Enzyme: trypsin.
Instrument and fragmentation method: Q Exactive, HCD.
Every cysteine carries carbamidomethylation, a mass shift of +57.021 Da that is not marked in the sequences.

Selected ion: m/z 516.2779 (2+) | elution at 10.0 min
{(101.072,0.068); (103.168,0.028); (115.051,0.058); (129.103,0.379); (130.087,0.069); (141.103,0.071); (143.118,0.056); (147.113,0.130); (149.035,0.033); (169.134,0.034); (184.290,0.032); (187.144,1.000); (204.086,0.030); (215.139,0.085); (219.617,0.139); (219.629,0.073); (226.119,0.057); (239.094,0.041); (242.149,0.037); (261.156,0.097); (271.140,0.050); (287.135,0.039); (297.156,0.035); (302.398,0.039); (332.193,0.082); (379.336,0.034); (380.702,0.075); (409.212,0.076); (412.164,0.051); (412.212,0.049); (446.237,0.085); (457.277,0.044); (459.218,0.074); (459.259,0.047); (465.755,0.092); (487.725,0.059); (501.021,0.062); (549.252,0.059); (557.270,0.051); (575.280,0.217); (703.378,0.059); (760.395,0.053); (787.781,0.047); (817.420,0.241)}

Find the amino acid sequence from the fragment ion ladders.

Converting the precursor at m/z 516.2779 (2+) to neutral mass gives 1030.541 Da.

y ladder from the C-terminus, baseline water + proton = 19.018:
y1 147.113: +128.095 = K
y2 261.156: +114.043 = N
y3 332.193: +71.037 = A
y4 446.237: +114.044 = N
y5 575.280: +129.043 = E
y? 817.420: +242.140 = a gap that may be E + L/I, or K + N (this step gives no order)
MH+ exceeds the last y ion by 214.13, corresponding to a gap that may be L/I + T (this step gives no order)

b ladder (N-terminus first), start = proton (1.007):
b2 215.139: +214.132 = a gap that may be L/I + T (this step gives no order)
b? 457.277: +242.138 = a gap that may be E + L/I, or K + N (this step gives no order)

Combined: [gap 214.132][gap 242.138]ENANK. These steps give only the mass of each gap.

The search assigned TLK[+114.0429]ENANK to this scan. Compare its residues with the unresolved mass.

- TL: calculated 214.132, observed 214.132
- K[+114.0429]: calculated 242.138, observed 242.138
Its calculated mass is 1030.541 Da, and the precursor gives 1030.541.

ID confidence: high, 99%
Ion assignments: 187.144 (a2), 129.103 (y1-H2O), 817.420 (y6), 575.280 (y5), 147.113 (y1), 261.156 (y2), 465.755 (y7(2+)), 446.237 (y4), 215.139 (b2), 332.193 (y3), 409.212 (y6(2+)), 130.087 (y1-NH3), 557.270 (y5-H2O), 457.277 (b3)